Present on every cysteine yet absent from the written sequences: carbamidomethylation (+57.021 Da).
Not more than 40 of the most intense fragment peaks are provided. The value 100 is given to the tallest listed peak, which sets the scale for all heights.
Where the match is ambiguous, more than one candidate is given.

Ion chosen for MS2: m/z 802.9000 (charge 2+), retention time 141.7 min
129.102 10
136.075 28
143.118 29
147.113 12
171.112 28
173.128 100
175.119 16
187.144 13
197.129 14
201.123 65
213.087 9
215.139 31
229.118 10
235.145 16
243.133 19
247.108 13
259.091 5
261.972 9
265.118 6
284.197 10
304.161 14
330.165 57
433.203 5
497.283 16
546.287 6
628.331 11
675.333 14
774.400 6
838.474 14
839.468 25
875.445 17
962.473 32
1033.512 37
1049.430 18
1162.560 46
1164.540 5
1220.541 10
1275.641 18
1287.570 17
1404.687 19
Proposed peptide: TVQ(+0.98)IEASTVEIEER, fairly high, 90%
Modifications: deamidation on Q3; Molecular formula: C67H113N17O28; Backbone bonds with an ion: 12 of 13; From protein: Septin-2 (SEPTIN2, Q15019); Species: Homo sapiens; Neutral mass: 1603.785 Da; Residues whose order the peaks leave open: T1-V2
Peak identities: 173.128 a2 | 175.119 y1 | 201.123 b2 | 215.139 int. Q(+0.98)I-CO | 229.118 int. VQ(+0.98) | 243.133 int. Q(+0.98)I | 259.091 int. EE | 304.161 y2 | 330.165 b3 | 433.203 y3 | 546.287 y4 | 675.333 y5 | 774.400 y6 | 875.445 y7 | 962.473 y8 | 1033.512 y9 | 1162.560 y10 | 1275.641 y11 | 1404.687 y12

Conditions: Species: Homo sapiens. The sample: material: eutopic endometrial stromal cells; clinical group: control (no endometriosis); method: SILAC spike-in standard, Q Exactive LC-MS/MS. The peptides come from proteins digested with trypsin. Fragmentation method: HCD.